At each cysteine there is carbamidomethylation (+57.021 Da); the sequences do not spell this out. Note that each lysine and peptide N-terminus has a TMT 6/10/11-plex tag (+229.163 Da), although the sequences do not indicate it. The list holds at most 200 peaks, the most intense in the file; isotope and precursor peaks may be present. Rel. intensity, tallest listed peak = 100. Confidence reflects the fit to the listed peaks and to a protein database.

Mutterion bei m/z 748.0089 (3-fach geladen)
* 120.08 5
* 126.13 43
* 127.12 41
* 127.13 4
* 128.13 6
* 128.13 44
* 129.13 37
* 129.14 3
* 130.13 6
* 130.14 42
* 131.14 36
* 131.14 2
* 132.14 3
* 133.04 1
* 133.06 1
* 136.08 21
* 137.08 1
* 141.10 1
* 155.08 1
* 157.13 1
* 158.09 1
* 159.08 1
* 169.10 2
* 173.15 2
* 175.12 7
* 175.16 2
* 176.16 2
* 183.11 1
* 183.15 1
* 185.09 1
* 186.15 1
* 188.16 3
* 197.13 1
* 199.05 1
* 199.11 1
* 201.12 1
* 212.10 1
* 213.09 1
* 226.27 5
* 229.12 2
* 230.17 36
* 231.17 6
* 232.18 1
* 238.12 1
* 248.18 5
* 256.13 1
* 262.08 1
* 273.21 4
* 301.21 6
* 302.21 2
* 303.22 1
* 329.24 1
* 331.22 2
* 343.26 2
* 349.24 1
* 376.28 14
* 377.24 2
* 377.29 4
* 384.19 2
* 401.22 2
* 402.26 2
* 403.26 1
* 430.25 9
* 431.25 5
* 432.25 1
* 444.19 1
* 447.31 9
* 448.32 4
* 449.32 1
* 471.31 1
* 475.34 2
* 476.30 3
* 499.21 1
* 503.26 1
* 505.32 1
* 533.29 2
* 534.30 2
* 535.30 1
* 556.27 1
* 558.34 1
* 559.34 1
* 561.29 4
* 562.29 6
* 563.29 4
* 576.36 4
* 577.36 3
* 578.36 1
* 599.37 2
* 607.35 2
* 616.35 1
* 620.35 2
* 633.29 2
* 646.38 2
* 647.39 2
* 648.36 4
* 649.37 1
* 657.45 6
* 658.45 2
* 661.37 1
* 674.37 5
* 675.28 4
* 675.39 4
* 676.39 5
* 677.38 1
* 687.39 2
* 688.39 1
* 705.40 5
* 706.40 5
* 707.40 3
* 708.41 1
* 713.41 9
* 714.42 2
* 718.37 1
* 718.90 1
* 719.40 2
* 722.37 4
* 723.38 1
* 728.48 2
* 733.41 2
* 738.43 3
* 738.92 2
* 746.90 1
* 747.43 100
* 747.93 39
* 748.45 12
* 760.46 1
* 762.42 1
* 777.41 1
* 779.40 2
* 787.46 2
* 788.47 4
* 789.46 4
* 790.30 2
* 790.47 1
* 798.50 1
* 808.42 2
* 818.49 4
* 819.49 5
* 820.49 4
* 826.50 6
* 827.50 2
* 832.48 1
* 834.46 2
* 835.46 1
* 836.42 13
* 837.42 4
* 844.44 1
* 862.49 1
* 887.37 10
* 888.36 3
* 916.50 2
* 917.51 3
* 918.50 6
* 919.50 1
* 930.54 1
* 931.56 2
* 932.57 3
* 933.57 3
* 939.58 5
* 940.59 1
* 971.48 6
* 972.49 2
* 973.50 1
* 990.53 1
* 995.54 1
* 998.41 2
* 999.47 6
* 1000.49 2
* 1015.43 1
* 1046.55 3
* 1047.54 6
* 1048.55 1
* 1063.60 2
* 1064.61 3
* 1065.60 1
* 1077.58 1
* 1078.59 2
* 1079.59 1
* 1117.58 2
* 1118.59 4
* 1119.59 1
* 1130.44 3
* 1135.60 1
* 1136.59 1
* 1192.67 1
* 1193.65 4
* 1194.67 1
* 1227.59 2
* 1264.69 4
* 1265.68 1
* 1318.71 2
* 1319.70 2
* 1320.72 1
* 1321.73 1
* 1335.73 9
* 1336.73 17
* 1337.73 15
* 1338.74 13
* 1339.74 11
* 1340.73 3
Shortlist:
* FVMDGGYLDQPDNCPER: 99%
Mods: only the fixed ones | Formula: C93[13C]4H145N24[15N]O32S2 | Calculated monoisotopic mass: 2241.0033 Da | Mass error: +0.7 ppm | Share of listed intensity explained: 43% | Bond coverage: 14 of 16 | Observed mass: 2241.005 Da | Residues whose order the peaks leave open: N13-C14, P15-E16
Identified fragments:
  120.08 Imm-F
  126.13 tag reporter
  127.12 tag reporter
  127.13 tag reporter
  128.13 tag reporter
  128.13 tag reporter
  129.13 tag reporter
  129.14 tag reporter
  130.13 tag reporter
  130.14 tag reporter
  131.14 tag reporter
  131.14 tag reporter
  132.14 tag reporter 13C
  133.04 Imm-C(cam)
  136.08 Imm-Y
  137.08 Imm-Y 13C
  158.09 y1-17
  175.12 y1
  230.17 cleaved tag
  231.17 cleaved tag 13C
  232.18 cleaved tag 13C2
  349.24 a1
  377.24 b1
  384.19 y3-17
  401.22 y3
  444.19 y7(2+)
  476.30 b2
  499.21 y8-18(2+)
  607.35 b3
  675.28 y5
  722.37 b4
  723.38 b4 13C
  779.40 b5
  790.30 y6
  808.42 a6
  836.42 b6
  837.42 b6 13C
  887.37 y7
  971.48 a7
  972.49 a7 13C
  973.50 a7 13C2
  998.41 y8-17
  999.47 b7
  1015.43 y8
  1130.44 y9
  1227.59 b9

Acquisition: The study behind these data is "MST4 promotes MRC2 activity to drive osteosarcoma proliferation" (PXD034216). Source species: Homo sapiens. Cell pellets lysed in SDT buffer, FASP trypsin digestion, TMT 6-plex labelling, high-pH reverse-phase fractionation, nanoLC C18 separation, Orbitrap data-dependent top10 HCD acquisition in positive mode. The sample: strain: SaOS-2; material: osteosarcoma cells; tmt mix: MST4 overexpression and empty vector control, three replicates each. Protease: trypsin. Fragment spectra were generated by HCD and measured on Orbitrap Fusion.